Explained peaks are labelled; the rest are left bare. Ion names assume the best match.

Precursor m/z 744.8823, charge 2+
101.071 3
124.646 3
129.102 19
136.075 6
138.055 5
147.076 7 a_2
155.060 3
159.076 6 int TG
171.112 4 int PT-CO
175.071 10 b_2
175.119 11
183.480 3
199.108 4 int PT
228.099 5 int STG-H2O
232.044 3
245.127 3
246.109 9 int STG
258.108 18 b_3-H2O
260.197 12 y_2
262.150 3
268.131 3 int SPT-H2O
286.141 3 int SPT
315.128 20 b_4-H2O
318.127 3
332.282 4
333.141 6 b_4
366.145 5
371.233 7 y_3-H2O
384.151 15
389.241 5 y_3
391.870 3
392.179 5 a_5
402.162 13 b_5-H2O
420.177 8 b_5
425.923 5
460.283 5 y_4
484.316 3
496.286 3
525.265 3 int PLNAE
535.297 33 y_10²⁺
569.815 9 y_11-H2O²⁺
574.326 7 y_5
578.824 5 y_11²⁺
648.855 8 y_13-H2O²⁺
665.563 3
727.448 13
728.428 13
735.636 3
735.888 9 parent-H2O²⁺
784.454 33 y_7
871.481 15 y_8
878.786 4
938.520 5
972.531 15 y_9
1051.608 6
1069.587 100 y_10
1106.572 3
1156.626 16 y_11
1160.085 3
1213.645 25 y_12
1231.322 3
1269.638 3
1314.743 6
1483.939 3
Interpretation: SSTGSPTSPLNAEKL
Match probability: 0.99
Other candidates: nothing close
Modified residues: none
Calculated mass: 1487.7468 Da
Error: +2.2 ppm
Share of listed intensity explained: 71%
Bonds covered: 11 of 14
Species: Homo sapiens
Neutral mass: 1487.750 Da
Stretches of unproven order: P9-L10, K14-L15

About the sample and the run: Taxon: Homo sapiens. The data were collected using HCD fragmentation.